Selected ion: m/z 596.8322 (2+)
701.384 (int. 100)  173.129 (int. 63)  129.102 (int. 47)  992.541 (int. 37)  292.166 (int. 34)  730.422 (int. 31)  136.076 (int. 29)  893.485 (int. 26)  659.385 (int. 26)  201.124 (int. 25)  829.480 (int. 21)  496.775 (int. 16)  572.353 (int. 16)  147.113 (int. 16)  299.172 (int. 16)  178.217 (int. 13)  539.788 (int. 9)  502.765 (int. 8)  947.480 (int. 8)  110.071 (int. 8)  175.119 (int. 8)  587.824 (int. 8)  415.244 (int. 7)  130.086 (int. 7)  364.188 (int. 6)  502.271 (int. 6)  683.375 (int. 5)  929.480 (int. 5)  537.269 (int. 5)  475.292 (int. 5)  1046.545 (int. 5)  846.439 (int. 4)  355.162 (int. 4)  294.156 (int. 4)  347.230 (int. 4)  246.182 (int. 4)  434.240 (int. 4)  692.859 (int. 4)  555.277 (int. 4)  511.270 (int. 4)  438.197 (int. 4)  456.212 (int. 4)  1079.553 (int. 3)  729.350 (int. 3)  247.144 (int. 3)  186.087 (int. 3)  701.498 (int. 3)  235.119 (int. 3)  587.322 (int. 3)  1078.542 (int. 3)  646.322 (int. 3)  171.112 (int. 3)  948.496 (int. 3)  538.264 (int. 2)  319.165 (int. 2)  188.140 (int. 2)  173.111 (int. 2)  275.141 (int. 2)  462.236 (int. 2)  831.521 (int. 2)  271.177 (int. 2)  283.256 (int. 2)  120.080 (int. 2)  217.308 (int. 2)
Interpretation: SIYKPEQTVK, confident, 99%
Modified residues: none
Calculated monoisotopic mass: 1191.6499 Da
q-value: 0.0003
Precursor neutral mass: 1191.650 Da
Residues whose order the peaks leave open: S1-I2, P5-E6
Peak identities: y(1)-H2O+ at 129.102, y(1)-NH3+ at 130.086, imm Y at 136.076, y(1)+ at 147.113, a(2)+ at 173.129, b(2)+ at 201.124, y(2)+ at 246.182, int(YK) at 292.166, y(5)-NH3++ at 294.156, y(3)+ at 347.230, int(PEQ) at 355.162, b(3)+ at 364.188, y(7)++ at 415.244, int(PEQT) at 456.212, y(4)+ at 475.292, y(8)++ at 496.775, int(PEQTV) at 555.277, parent-H2O++ at 587.824, y(6)-H2O+ at 683.375, y(6)+ at 701.384, y(7)+ at 829.480, b(7)+ at 846.439, b(8)-H2O+ at 929.480, b(8)+ at 947.480, y(8)+ at 992.541, b(9)+ at 1046.545
Likely also present: LGQYASPTAKR, charge 2, m/z 596.33; its peaks: b(2)+ at 171.112, y(1)+ at 175.119, b(3)+ at 299.172, b(4)+ at 462.236, y(5)+ at 572.353, y(6)+ at 659.385, y(7)+ at 730.422, y(8)+ at 893.485

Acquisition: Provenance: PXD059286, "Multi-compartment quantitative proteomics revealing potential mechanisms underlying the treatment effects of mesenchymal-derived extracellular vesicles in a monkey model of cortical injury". Sample origin: Macaca mulatta. High Select depletion of abundant plasma proteins, detergent-cocktail extraction, precipitation and on-pellet trypsin digestion (SEPOD); nano-LC on 65 cm CSH C18 column, 180 min gradient, Orbitrap Fusion Lumos DDA, 240k MS1, HCD MS2 in Orbitrap. Sample conditions: material: depleted plasma; health: cortical injury of primary motor cortex; time: 14 days after injury (before second infusion). Proteins were cut into peptides with trypsin. Acquisition: HCD on Orbitrap Fusion Lumos.